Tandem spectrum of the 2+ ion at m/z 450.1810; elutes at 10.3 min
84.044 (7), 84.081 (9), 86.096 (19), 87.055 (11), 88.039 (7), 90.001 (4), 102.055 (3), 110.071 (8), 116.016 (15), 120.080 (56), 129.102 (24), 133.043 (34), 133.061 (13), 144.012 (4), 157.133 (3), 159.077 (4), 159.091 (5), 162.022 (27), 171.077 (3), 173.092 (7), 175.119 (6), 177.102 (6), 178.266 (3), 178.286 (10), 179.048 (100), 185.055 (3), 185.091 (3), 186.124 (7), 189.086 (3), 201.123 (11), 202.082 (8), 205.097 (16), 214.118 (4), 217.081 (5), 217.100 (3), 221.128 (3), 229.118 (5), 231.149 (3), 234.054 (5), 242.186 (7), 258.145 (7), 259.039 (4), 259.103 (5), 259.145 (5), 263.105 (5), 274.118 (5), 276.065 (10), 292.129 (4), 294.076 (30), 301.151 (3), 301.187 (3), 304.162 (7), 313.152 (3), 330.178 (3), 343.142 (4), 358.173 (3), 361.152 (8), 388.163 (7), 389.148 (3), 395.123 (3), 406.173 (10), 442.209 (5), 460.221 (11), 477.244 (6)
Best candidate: NSKFEDC(cam) (good)
Mods: carbamidomethylation on C7 | Molecular formula: C36H54N10O15S | Monoisotopic mass: 898.3491 Da | Precursor mass error: -1.8 ppm | Matched intensity: 48% | Bond coverage: 5 of 6 | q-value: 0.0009 | Species: Homo sapiens | Precursor neutral mass: 898.347 Da | Peptide ends: one end was not made by the enzyme
Fragment annotation:
84.044 7 imm(E-H2O)
84.081 9 imm(K-NH3)
86.096 19 ?
87.055 11 a1
88.039 7 imm(D)
90.001 4 ?
102.055 3 imm(E)
110.071 8 ?
116.016 15 ?
120.080 56 imm(F)
129.102 24 ?
133.043 34 imm(C(cam))
133.061 13 ?
144.012 4 ?
157.133 3 ?
159.077 4 ?
159.091 5 ?
162.022 27 ?
171.077 3 ?
173.092 7 ?
175.119 6 ?
177.102 6 ?
178.266 3 ?
178.286 10 ?
179.048 100 y1
185.055 3 b2-NH3
185.091 3 ?
186.124 7 ?
189.086 3 ?
201.123 11 ?
202.082 8 b2
205.097 16 ?
214.118 4 ?
217.081 5 ?
217.100 3 ?
221.128 3 ?
229.118 5 ?
231.149 3 ?
234.054 5 ?
242.186 7 ?
258.145 7 ?
259.039 4 ?
259.103 5 ?
259.145 5 ?
263.105 5 ?
274.118 5 ?
276.065 10 y2-H2O
292.129 4 ?
294.076 30 y2
301.151 3 ?
301.187 3 ?
304.162 7 ?
313.152 3 b3-NH3
330.178 3 b3
343.142 4 ?
358.173 3 ?
361.152 8 ?
388.163 7 ?
389.148 3 ?
395.123 3 ?
406.173 10 ?
442.209 5 ?
460.221 11 b4-NH3
477.244 6 b4

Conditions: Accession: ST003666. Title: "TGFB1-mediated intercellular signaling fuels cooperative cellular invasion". Derived from Homo sapiens. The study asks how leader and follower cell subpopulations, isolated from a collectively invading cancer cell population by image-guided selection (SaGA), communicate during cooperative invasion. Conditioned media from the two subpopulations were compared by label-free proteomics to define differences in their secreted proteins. Proteins were proteolysed with trypsin. Instrument: Thermo Orbitrap Fusion Lumos Tribrid (fragmentation by HCD).